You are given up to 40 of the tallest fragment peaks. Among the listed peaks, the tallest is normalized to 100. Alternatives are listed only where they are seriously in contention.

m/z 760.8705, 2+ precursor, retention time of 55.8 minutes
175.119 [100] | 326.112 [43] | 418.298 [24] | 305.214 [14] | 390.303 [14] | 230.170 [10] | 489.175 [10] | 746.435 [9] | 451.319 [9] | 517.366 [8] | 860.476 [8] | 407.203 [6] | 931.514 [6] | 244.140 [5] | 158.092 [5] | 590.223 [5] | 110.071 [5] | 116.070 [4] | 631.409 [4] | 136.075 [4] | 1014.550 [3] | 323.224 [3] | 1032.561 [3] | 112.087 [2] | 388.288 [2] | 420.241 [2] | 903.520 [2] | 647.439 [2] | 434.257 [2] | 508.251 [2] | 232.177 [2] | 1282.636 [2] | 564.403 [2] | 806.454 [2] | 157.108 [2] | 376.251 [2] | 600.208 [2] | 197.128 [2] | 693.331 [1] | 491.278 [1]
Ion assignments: 175.119: y1 +R, 326.112: y2 +C[+47.9847], 489.175: y3 +Y, 590.223: y4 +T, 418.298: b1 +[+304.2071]-I, 517.366: b2 +V, 631.409: b3 +N, 746.435: b4 +D, 860.476: b5 +N, 931.514: b6 +A, 1032.561: b7 +T, 157.108: y1-18, 158.092: y1-17, 1014.550: b7-18, 390.303: a1, 903.520: a6, 112.087: R-17 immonium, 136.075: Y immonium, 305.214: intact tag
Putative IDs:
  [+304.2071]-IVNDNATYC[+47.9847]R (confidence 90%)
PTMs: a TMTpro tag on the N-terminus and trioxidation on C9
Elemental formula: C56[13C]7H102N16[15N]2O23S
Theoretical neutral mass: 1519.7261 Da
Matched intensity: 80%
Backbone bonds with an ion: 9 of 9
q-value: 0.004
Measured neutral mass: 1519.726 Da

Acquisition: organism=Mus musculus. Experimental condition: material: chondrocytes; extract: total protein (unenriched); fraction: 09. Proteolysis: trypsin. For these measurements the instrument was Orbitrap Fusion Lumos.